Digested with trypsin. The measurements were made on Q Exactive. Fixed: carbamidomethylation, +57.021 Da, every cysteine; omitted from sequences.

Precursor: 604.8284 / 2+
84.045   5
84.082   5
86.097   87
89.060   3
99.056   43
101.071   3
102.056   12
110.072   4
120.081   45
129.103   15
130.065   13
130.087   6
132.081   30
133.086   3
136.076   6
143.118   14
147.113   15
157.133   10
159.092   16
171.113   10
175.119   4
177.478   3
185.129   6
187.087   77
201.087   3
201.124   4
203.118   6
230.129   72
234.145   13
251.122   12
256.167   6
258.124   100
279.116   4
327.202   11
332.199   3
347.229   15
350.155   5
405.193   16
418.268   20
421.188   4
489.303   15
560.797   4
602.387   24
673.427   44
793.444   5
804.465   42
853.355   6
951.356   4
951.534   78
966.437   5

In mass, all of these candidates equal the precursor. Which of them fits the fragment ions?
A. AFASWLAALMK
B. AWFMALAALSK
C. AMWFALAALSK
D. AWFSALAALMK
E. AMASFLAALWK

Answer: B
Matched b and y ions stand at 1 for A, 11 for B, 7 for C, 5 for D and 1 for E.

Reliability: 0.99
Fragment matches: 84.082 is imm. K-NH3; 86.097 is imm. L/I; 120.081 is imm. F; 129.103 is y1-H2O; 130.087 is y1-NH3; 147.113 is y1; 157.133 is int. AL-CO; 159.092 is imm. W; 185.129 is int. AL; 201.124 is int. LS; 230.129 is a2; 234.145 is y2; 251.122 is int. FM-CO; 256.167 is int. ALA; 258.124 is b2; 279.116 is int. FM; 327.202 is int. ALAA; 347.229 is y3; 350.155 is int. FMA; 405.193 is b3; 418.268 is y4; 489.303 is y5; 560.797 is y10-NH3++; 602.387 is y6; 673.427 is y7; 804.465 is y8; 951.534 is y9